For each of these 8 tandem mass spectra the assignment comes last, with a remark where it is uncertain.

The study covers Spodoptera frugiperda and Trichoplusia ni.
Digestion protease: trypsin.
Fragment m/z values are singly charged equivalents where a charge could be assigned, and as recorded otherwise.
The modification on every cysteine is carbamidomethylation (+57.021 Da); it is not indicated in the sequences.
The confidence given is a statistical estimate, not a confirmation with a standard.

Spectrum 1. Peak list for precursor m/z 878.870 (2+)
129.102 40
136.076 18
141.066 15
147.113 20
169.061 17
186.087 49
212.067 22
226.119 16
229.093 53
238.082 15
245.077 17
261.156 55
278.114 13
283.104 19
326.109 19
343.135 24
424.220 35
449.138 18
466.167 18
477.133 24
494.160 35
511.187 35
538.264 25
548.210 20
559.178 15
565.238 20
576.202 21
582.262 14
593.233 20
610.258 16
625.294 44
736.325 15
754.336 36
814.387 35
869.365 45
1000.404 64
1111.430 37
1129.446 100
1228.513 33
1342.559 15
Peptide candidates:
1) ANNNNVEMDESNYNK as its M+1 isotope (0.99)
Calculated monoisotopic mass: 1754.7166 Da
Peaks accounted for: 1129.446 y9; 1000.404 y8; 261.156 y2; 229.093 NN internal; 186.087 b2; 869.365 y7; 625.294 y5; 129.102 y1-H2O; 1111.430 y9-H2O; 754.336 y6; 424.220 y3; 511.187 b5-NH3; 1228.513 y10; 538.264 y4; 343.135 NNN internal; 147.113 y1; 283.104 b3-NH3; 136.076 immonium Y; 245.077 DE internal; 169.061 b2-NH3; 610.258 b6-NH3; 736.325 y6-H2O; 1342.559 y11; 278.114 NY internal

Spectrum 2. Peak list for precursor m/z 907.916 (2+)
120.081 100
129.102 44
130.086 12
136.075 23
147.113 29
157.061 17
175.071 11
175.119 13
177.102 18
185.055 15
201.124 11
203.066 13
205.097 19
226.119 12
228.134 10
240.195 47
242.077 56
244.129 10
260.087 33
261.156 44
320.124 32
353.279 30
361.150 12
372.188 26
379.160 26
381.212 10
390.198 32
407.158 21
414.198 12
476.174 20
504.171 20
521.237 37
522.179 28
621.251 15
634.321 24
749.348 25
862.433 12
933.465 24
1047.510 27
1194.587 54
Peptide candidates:
1) N(deam)SGFDVFNALDLMENK (0.99)
Calculated monoisotopic mass: 1813.8193 Da
Peaks accounted for: 120.081 immonium F; 242.077 b3-H2O; 1194.587 y10; 261.156 y2; 129.102 y1-H2O; 521.237 y4; 260.087 b3; 320.124 GFD internal; 390.198 y3; 147.113 y1; 522.179 b5; 1047.510 y9; 379.160 a4; 372.188 y3-H2O; 749.348 y6; 634.321 y5; 933.465 y8; 407.158 b4; 504.171 b5-H2O; 205.097 GF internal; 177.102 GF-CO internal; 185.055 b2-H2O; 621.251 b6; 203.066 b2; 130.086 y1-NH3; 414.198 NALD internal; 862.433 y7; 175.071 a2; 244.129 y2-NH3

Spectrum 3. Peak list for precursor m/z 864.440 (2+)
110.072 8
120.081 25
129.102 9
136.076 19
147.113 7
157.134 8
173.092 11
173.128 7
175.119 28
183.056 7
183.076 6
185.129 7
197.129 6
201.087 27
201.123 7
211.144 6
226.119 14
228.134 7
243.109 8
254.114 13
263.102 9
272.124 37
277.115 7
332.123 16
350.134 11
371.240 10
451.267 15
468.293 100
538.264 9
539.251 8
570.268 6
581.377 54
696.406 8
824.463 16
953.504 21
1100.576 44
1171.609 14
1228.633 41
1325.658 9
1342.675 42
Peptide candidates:
1) EAALNGAFEQDLPPVR as its M+1 isotope (0.99)
Calculated monoisotopic mass: 1725.8686 Da
Peaks accounted for: 468.293 y4; 581.377 y5; 1100.576 y9; 1342.675 y12; 1228.633 y11; 272.124 b3; 175.119 y1; 201.087 b2; 120.081 immonium F; 953.504 y8; 824.463 y7; 451.267 y4-NH3; 1171.609 y10; 254.114 b3-H2O; 173.092 a2; 371.240 y3; 538.264 b6-H2O; 1325.658 y12-NH3; 157.134 AL-CO internal; 539.251 b6-NH3; 243.109 NGA internal; 696.406 y6; 228.134 LN internal; 185.129 AL internal; 183.076 b2-H2O; 211.144 LP internal; 197.129 PV internal

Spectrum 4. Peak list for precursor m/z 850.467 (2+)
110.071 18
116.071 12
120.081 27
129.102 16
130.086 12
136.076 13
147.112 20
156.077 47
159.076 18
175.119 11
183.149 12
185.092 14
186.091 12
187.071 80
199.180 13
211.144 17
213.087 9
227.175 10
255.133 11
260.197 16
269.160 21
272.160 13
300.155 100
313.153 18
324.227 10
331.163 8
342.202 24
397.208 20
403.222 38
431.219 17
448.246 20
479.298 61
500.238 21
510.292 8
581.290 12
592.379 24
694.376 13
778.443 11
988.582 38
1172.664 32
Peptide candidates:
1) DALLDPSPLADLPLLH (0.99)
Calculated monoisotopic mass: 1698.9192 Da
Peaks accounted for: 300.155 b3; 187.071 b2; 479.298 y4; 156.077 y1; 988.582 y9; 1172.664 y11; 342.202 LLD internal; 592.379 y5; 269.160 y2; 397.208 PLAD internal; 110.071 immonium H; 159.076 a2; 211.144 PL internal; 185.092 PS internal; 199.180 LL-CO internal; 272.160 a3; 183.149 PL-CO internal; 581.290 PSPLAD internal; 778.443 y7; 227.175 LL internal; 324.227 LPL internal; 213.087 DP internal; 510.292 PLADL internal

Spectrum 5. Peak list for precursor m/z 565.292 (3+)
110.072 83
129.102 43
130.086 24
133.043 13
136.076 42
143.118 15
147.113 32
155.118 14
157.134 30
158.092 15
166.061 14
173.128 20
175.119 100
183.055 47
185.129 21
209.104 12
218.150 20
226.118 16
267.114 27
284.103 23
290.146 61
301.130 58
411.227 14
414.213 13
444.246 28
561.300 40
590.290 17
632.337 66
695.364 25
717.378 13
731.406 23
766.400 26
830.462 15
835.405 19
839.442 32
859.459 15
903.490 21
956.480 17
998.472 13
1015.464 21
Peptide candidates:
1) LAQEHQQQVASAVER (0.99)
Calculated monoisotopic mass: 1692.8543 Da
Peaks accounted for: 175.119 y1; 110.072 immonium H; 632.337 y6; 290.146 b5^2; 561.300 y5; 157.134 a2; 731.406 y7; 185.129 b2; 835.405 b7; 859.459 y8; 158.092 y1-NH3

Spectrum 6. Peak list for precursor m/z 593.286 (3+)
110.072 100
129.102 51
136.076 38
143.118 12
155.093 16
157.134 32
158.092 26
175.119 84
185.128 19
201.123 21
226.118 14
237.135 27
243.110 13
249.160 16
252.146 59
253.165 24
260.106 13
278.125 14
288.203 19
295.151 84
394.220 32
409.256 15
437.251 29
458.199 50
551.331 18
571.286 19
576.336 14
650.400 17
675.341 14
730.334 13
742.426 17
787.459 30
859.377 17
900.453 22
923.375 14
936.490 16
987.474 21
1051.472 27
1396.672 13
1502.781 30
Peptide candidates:
1) LANQEAVKEDM(ox)DELR as its M+1 isotope (0.80)
Peaks accounted for: 175.119 y1; 157.134 a2; 1051.472 y8; 158.092 y1-NH3; 987.474 y8-CH4SO; 185.128 b2; 288.203 y2; 859.377 y7-CH4SO; 923.375 y7; 730.334 y6-CH4SO

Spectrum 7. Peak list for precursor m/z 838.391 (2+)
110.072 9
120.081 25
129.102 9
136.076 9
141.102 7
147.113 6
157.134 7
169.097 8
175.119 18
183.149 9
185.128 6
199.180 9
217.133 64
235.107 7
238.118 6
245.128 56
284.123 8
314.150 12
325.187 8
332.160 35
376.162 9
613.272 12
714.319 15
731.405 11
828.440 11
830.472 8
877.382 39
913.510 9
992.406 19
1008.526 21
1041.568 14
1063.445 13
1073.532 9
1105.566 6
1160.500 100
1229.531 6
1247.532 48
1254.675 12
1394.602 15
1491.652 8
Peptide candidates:
1) LAPFSPADYTGYW(diox)R (0.90)
Calculated monoisotopic mass: 1674.7678 Da
Peaks accounted for: 1160.500 y9; 217.133 PF-CO internal; 245.128 PF internal; 1247.532 y10; 877.382 y6; 332.160 PFS internal; 120.081 immonium F; 992.406 y7; 175.119 y1; 1394.602 y11; 714.319 y5; 1063.445 y8; 314.150 PFS-H2O internal; 613.272 y4; 136.076 immonium Y; 376.162 y2-NH3; 284.123 PAD internal; 169.097 AP internal; 1491.652 y12; 157.134 a2; 141.102 AP-CO internal; 235.107 FS internal; 1229.531 y10-H2O; 185.128 b2

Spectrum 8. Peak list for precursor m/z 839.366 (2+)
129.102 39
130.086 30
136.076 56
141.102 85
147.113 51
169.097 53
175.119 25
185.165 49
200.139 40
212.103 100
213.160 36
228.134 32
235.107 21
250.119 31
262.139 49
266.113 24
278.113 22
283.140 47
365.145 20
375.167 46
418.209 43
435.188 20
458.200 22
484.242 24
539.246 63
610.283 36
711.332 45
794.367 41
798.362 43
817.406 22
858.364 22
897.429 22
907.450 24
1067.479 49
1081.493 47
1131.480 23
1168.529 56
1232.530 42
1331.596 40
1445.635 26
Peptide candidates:
1) APNYTCLM(ox)TASW(kyn)DK (0.90)
Calculated monoisotopic mass: 1676.7174 Da
Peaks accounted for: 212.103 PN internal; 141.102 a2; 539.246 y4; 1168.529 y10-CH4SO; 136.076 immonium Y; 169.097 b2; 147.113 y1; 1067.479 y9-CH4SO; 262.139 y2; 283.140 b3; 375.167 PNY internal; 711.332 y6; 1232.530 y10; 794.367 y7-CH4SO; 1331.596 y11-CH4SO; 129.102 y1-H2O; 610.283 y5; 250.119 NY-CO internal; 130.086 y1-NH3; 1445.635 y12-CH4SO; 907.450 y8-CH4SO; 266.113 b3-NH3; 1131.480 y9; 858.364 y7; 278.113 NY internal; 435.188 y3-NH3